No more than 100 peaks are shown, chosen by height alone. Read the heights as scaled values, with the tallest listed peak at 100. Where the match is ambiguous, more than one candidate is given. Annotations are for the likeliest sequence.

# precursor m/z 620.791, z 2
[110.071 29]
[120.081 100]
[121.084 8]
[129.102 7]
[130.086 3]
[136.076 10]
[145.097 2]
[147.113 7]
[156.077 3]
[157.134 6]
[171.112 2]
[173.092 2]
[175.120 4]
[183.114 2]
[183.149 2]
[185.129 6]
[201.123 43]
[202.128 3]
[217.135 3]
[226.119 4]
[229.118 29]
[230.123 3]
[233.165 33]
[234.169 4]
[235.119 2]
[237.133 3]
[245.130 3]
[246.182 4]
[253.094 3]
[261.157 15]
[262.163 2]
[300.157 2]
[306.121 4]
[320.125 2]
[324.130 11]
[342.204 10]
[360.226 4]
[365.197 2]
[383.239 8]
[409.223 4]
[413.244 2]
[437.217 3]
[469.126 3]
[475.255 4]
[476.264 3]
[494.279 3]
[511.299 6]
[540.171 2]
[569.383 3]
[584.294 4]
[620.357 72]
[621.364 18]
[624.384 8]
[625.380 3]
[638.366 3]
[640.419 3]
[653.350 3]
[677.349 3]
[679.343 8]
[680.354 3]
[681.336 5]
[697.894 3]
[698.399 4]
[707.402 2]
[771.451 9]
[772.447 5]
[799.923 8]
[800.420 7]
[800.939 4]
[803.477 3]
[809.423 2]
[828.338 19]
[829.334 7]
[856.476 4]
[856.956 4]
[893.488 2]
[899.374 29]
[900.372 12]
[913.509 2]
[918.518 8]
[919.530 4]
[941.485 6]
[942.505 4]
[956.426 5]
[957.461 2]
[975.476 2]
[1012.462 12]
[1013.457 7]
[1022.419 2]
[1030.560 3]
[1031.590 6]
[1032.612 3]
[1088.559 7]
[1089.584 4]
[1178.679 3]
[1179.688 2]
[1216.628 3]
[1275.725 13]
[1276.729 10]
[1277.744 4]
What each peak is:
120.081: Imm-F
201.123: a2
899.374: y8
229.118: b2
828.338: y7
261.157: y2
1012.462: y9
900.372: y8 isotope
342.204: b3
679.343: y6
121.084: Imm-F isotope
147.113: y1
1013.457: y9 isotope
829.334: y7 isotope
129.102: y1-H2O
185.129: int. IA
157.134: int. IA-CO
360.226: y3
475.255: y4
469.126: int. C[Methylthio]GFD
202.128: a2 isotope
230.123: b2 isotope
130.086: y1-NH3
413.244: b4
320.125: int. GFD
262.163: y2 isotope
Best match: DIIAC[Methylthio]GFDVNK - 0.99
Monoisotopic mass: 1239.5628 Da
Matched intensity: 45%
Likely also present: FLADHPFLFFIQHVK, charge 3, m/z 620.34; its peaks: y2 246.182, y3 383.239, y4 511.299, y5 624.384, b6 681.336, y6 771.451, y7 918.518, b8 941.485, b9 1088.559, y9 1178.679, y10 1275.725

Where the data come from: Species sampled: Rattus norvegicus. Proteolysis was carried out with trypsin. The peptide ions were fragmented by HCD; the mass spectrometer was Orbitrap Exploris 480.